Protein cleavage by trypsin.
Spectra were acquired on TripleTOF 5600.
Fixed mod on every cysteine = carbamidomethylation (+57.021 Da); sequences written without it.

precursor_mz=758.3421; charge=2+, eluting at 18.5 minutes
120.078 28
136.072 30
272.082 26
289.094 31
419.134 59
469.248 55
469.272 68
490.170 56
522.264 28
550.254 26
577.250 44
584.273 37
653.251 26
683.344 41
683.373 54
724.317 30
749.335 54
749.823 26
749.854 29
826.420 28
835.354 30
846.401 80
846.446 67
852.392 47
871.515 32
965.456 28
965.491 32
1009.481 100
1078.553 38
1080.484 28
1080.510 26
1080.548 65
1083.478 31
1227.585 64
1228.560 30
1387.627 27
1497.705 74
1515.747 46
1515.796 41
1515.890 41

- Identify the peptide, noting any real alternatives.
  QCFAYYVDFFR
Confidence in the match: 99%
Close rivals: none close

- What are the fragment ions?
  120.078: Imm-F
136.072: Imm-Y
289.094: b(2)
419.134: b(3)-NH3
469.248: y(3)
490.170: b(4)-NH3
584.273: y(4)
653.251: b(5)-NH3
683.344: y(5)
749.335: parent-H2O++
749.823: parent-NH3++
846.401: y(6)
1009.481: y(7)
1080.510: y(8)
1227.585: y(9)
1387.627: y(10)

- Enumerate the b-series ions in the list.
  b2.

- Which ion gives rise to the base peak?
  Assignment for m/z 1009.481: y(7), i.e. the last 7 residues (YYVDFFR), charge 1+.